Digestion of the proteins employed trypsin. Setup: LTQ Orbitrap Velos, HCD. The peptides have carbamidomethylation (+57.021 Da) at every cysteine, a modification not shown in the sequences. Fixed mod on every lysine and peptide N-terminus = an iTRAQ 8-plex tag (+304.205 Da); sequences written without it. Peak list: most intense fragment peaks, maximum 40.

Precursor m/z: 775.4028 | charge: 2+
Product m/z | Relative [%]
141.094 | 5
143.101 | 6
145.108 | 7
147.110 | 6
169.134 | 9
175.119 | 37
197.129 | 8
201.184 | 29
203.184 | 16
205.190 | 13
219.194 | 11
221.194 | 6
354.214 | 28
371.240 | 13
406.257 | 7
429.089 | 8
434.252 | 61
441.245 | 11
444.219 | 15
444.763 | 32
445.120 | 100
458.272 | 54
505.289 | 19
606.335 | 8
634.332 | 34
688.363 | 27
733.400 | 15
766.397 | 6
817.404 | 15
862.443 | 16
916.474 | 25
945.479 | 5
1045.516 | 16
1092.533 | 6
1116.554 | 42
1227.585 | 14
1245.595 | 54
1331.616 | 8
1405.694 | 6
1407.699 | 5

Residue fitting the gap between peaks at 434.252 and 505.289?
A difference of 71.037 is observed; it matches alanine (A), residue mass 71.037.

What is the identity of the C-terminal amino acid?
The residue is arginine (R).

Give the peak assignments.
{"175.12": "y1 +R", "371.24": "y3 +PV", "458.27": "y4 +S", "688.36": "y6 +TE", "817.40": "y7 +E", "916.47": "y8 +V", "1045.52": "y9 +E", "1116.55": "y10 +A", "434.25": "b1 +E", "505.29": "b2 +A", "634.33": "b3 +E", "733.40": "b4 +V", "862.44": "b5 +E", "1092.53": "b7 +TE", "354.21": "y3-NH3", "441.25": "y4-NH3", "945.48": "b6-H2O", "406.26": "a1", "606.34": "a3", "766.40": "parent-H2O^2", "169.13": "int. PV-CO", "197.13": "int. PV"}

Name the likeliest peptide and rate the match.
{"EAEVETESPVR": 0.99}

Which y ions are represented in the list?
y1, y3, y4, y6, y7, y8, y9 and y10.